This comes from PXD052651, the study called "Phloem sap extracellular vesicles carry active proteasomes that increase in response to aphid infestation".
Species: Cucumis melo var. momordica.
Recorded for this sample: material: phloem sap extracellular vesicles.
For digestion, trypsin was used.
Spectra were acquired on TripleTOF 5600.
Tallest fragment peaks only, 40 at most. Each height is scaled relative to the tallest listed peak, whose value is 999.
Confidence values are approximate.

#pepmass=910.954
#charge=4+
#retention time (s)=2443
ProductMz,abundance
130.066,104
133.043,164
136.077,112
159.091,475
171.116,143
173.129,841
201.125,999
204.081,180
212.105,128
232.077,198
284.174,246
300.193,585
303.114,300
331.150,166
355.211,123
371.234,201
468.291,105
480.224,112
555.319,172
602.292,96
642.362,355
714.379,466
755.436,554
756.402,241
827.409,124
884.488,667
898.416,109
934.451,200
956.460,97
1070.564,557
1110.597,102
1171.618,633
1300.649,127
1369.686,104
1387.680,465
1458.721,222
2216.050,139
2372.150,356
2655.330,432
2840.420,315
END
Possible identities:
- SIVAC[Carbamidomethyl]AAQNAGLIGVGHEYLASASETWELSSLAHK [99%]
Elemental formula: C159H250N44O52S; Calculated monoisotopic mass: 3639.7991 Da; Share of listed intensity explained: 85%; Backbone bonds with an ion: 21 of 34; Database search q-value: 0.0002; Measured neutral mass: 3639.787 Da
Ions assigned: [(133.04, "imm C(cam)"), (136.08, "imm Y"), (159.09, "imm W"), (173.13, "a2"), (201.13, "b2"), (204.08, "int. AC[Carbamidomethyl]-CO"), (232.08, "int. AC[Carbamidomethyl]"), (284.17, "y2"), (300.19, "b3"), (303.11, "int. AC[Carbamidomethyl]A"), (355.21, "y3"), (371.23, "b4"), (468.29, "y4"), (555.32, "y5"), (602.29, "b6"), (642.36, "y6"), (755.44, "y7"), (884.49, "y8"), (898.42, "b9-NH3"), (956.46, "b19++"), (1070.56, "y9"), (1171.62, "y10"), (1300.65, "y11"), (1369.69, "y12-H2O"), (1387.68, "y12"), (1458.72, "y13"), (2216.05, "y20"), (2372.15, "y22"), (2655.33, "y25"), (2840.42, "y27")]